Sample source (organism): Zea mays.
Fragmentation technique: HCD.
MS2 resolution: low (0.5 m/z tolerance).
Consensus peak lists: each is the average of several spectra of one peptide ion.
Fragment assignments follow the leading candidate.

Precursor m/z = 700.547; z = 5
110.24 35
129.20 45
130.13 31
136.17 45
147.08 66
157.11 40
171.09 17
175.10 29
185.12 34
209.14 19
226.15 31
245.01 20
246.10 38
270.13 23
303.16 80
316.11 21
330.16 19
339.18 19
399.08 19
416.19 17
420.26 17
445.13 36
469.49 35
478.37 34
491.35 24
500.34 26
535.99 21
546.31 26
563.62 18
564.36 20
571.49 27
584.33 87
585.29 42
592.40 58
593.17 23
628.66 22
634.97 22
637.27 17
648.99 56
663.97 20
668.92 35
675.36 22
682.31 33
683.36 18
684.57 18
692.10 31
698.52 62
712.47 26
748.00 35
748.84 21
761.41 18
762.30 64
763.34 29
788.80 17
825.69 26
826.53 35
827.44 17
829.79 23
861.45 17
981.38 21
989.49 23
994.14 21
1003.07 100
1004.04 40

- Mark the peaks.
  175.10 y1 +R; 303.16 y2 +K; 546.31 y4 +QD; 675.36 y5 +E; 762.30 y6 +S; 861.45 y7 +V; 788.80 y13++; 1003.07 y17++; 185.12 b2 +AL; 316.11 b3 +M; 682.31 b7; 989.49 b10 +PPL; 592.40 b12++ +HG; 648.99 b13++ +L; 698.52 b14++ +V; 748.00 b15++ +V; 761.41 b8-H2O; 157.11 a2 or y1-H2O; 110.24 imm(H); 136.17 imm(Y); 683.36 b7 13C; 763.34 y6 13C

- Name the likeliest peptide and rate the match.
  ALMAAHSPPLHGLVVPSEDAHQSEYVSEQDKR
Reliability: confident, 99%

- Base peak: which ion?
  The ion y17++ gives the peak at m/z 1003.07; it corresponds to the last 17 residues (PSEDAHQSEYVSEQDKR), charge 2+.

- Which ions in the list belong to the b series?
  b2, b3, b7, b10, b12, b13, b14 and b15.